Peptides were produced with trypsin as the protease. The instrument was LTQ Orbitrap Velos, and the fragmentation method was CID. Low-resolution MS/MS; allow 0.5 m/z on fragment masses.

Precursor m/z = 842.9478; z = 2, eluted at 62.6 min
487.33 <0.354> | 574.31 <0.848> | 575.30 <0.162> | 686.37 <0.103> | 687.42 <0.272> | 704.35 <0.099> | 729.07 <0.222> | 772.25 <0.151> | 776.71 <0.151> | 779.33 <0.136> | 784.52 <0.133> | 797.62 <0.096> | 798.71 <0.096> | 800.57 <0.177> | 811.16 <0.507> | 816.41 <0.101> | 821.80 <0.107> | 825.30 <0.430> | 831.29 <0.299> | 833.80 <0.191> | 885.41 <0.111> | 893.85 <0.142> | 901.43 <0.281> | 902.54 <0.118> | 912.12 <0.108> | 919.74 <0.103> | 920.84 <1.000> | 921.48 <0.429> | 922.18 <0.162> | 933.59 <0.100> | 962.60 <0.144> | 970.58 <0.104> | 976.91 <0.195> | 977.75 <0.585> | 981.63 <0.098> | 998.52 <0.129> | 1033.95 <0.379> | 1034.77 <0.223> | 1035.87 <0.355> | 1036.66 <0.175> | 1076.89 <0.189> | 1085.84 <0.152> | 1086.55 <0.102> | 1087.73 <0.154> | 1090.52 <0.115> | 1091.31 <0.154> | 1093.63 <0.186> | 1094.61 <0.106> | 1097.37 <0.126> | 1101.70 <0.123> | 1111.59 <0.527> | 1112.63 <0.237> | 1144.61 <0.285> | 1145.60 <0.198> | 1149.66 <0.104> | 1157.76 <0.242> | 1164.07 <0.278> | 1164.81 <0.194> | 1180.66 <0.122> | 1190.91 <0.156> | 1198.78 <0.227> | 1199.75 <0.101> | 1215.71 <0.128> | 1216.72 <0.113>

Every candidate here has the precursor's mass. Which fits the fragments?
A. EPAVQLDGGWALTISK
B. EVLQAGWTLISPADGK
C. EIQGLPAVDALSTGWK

B fits best.

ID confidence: very strong
Peak identities:
y5	487.33
y6	574.31
y7	687.42
y8	800.57
y9	901.43
y10	1087.73
y11	1144.61
y12	1215.71
y14++	729.07
b7	784.52
b8	885.41
b9	998.52
b10	1111.59
b10-H2O	1093.63
b11-H2O	1180.66
y6 iso1	575.30
y9 iso1	902.54
b10 iso1	1112.63
y11 iso1	1145.60
y12 iso1	1216.72